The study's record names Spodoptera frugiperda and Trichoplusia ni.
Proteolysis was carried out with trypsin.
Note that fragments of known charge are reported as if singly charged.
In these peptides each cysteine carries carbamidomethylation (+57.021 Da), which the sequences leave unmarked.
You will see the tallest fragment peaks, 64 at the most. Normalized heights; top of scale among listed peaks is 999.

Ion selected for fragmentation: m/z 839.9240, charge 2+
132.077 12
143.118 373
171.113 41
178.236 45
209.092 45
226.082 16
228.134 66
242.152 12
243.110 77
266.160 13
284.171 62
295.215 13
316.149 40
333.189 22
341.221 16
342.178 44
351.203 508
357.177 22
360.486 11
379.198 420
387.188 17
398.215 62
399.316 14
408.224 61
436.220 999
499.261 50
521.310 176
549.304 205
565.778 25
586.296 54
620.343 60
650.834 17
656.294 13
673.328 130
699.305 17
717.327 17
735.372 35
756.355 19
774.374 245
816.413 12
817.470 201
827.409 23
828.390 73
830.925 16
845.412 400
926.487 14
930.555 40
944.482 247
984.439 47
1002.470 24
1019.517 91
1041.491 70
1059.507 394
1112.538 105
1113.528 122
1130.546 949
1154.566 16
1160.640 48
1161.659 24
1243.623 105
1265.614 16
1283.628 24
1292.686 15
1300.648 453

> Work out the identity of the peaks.
  284.171 y2+
  398.215 y3+
  499.261 y4+
  586.296 y5+
  673.328 y6+
  774.374 y7+
  845.412 y8+
  944.482 y9+
  1059.507 y10+
  1130.546 y11+
  565.778 y11++
  1243.623 y12+
  1300.648 y13+
  650.834 y13++
  209.092 b2+
  379.198 b4+
  436.220 b5+
  549.304 b6+
  620.343 b7+
  735.372 b8+
  266.160 y2-H2O+
  656.294 y6-NH3+
  756.355 y7-H2O+
  827.409 y8-H2O+
  828.390 y8-NH3+
  1041.491 y10-H2O+
  1112.538 y11-H2O+
  1113.528 y11-NH3+
  1283.628 y13-NH3+
  351.203 a4+
  408.224 a5+
  521.310 a6+
  830.925 p-H2O++
  143.118 internal GI-CO
  171.113 internal GI
  228.134 internal GIG
  242.152 internal GIA
  341.221 internal GIGI
  357.177 internal GIAD
  387.188 internal DVAT

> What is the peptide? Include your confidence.
[Gln->pyro-Glu]-QPGIGIADVATSSTNHK [99%]